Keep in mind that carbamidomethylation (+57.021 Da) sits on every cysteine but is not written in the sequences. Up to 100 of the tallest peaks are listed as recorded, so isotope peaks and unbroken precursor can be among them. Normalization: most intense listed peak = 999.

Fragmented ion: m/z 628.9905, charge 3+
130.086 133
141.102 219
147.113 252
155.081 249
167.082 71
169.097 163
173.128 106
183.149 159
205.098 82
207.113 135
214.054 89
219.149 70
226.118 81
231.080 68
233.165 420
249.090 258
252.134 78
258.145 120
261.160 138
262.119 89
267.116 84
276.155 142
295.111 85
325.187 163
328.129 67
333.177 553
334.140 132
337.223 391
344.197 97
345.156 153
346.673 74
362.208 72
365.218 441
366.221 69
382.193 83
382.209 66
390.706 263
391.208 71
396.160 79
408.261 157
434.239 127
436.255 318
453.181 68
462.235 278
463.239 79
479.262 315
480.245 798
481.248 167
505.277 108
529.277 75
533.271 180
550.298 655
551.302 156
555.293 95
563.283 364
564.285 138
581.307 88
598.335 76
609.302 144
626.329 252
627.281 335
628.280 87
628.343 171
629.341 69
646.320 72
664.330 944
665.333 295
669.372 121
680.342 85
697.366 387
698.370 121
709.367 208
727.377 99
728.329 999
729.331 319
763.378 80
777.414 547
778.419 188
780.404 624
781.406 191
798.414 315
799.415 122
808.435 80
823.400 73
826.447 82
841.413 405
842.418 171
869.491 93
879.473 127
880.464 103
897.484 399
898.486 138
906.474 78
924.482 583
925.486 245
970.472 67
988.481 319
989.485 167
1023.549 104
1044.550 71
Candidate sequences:
  APGPINFTVFLTM[+15.9949]FGEK	98%
Modified residues: oxidation on M13
Chemical formula: C89H133N19O24S
Error: +0.3 ppm
Explained intensity: 83%
Bond coverage: 14 of 16
Assigned peaks:
130.09: y1-NH3
141.10: a2
147.11: y1
155.08: PG internal
169.10: b2
205.10: FG internal
226.12: b3
231.08: TM[+15.9949]-H2O internal
233.17: FL-CO internal
249.09: TM[+15.9949] internal
252.13: PGP internal
258.15: y2-H2O
261.16: FL internal
262.12: NF internal
267.12: M[+15.9949]F-CO internal
276.16: y2
295.11: M[+15.9949]F internal
325.19: PIN internal
333.18: y3
334.14: FGE internal
344.20: FLT-H2O internal
362.21: FLT internal
365.22: PGPI internal
366.22: PGPI internal isotope
382.21: GPIN internal
396.16: TM[+15.9949]F internal
408.26: a5
436.26: b5
453.18: TM[+15.9949]FG internal
462.24: y4-H2O
463.24: y4-H2O isotope
479.26: PGPIN internal
480.25: y4
481.25: y4 isotope
533.27: b6-NH3
550.30: b6
551.30: b6 isotope
563.28: y5-CH4SO
564.29: y5-CH4SO isotope
626.33: PGPINF internal
627.28: y5
628.28: y5 isotope
664.33: y6-CH4SO
665.33: y6-CH4SO isotope
669.37: a7
680.34: b7-NH3
697.37: b7
698.37: b7 isotope
728.33: y6
729.33: y6 isotope
777.41: y7-CH4SO
778.42: y7-CH4SO isotope
780.40: b8-H2O
781.41: b8-H2O isotope
798.41: b8
799.42: b8 isotope
823.40: y7-H2O
841.41: y7
842.42: y7 isotope
869.49: a9
879.47: b9-H2O
880.46: b9-NH3
897.48: b9
898.49: b9 isotope
924.48: y8-CH4SO
925.49: y8-CH4SO isotope
970.47: y8-H2O
988.48: y8
989.49: y8 isotope
1023.55: y9-CH4SO
1044.55: b10

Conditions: Sample: Homo sapiens. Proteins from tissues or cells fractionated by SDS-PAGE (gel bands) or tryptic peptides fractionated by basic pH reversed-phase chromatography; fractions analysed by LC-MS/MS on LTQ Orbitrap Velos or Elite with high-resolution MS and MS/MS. Frag. method: HCD.